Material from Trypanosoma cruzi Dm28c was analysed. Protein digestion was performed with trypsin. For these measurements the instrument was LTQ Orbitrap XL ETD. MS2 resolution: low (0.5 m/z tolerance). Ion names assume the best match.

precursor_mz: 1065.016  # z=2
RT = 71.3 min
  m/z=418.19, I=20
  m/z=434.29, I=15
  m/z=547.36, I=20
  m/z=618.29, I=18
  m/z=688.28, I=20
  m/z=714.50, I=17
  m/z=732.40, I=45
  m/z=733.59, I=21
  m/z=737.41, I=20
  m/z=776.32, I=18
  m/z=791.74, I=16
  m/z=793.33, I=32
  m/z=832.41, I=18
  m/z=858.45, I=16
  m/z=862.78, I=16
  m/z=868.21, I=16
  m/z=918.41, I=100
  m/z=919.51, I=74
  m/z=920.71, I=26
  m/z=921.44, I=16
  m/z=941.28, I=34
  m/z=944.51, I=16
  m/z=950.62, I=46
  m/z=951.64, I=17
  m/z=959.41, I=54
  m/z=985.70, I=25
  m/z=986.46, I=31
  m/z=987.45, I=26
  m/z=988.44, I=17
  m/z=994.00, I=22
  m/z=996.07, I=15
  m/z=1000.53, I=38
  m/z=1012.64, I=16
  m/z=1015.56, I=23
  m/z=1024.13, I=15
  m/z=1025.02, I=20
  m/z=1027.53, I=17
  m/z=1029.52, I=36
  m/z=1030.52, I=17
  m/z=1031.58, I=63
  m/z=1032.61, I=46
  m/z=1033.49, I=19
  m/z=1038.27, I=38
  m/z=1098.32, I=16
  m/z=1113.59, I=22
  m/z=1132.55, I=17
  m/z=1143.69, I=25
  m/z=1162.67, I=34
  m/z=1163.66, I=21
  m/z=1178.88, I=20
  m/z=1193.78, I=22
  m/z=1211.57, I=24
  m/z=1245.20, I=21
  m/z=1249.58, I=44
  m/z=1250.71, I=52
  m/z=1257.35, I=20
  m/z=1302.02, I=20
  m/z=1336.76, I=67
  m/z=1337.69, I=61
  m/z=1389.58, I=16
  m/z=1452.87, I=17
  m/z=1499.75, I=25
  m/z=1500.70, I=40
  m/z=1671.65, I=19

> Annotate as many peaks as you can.
434.29 y4, 547.36 y5, 618.29 y6, 732.40 y7, 918.41 y8, 1031.58 y9, 1162.67 y10, 1249.58 y11, 1336.76 y12, 1499.75 y13, 1671.65 y15, 959.41 y18(2+), 793.33 b8, 1098.32 b11, 1211.57 b12, 733.59 y7 iso1, 919.51 y8 iso1, 1032.61 y9 iso1, 1163.66 y10 iso1, 1337.69 y12 iso1

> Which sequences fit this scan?
LVTGSGDYSSMIWNAITGEK (prob. 0.99)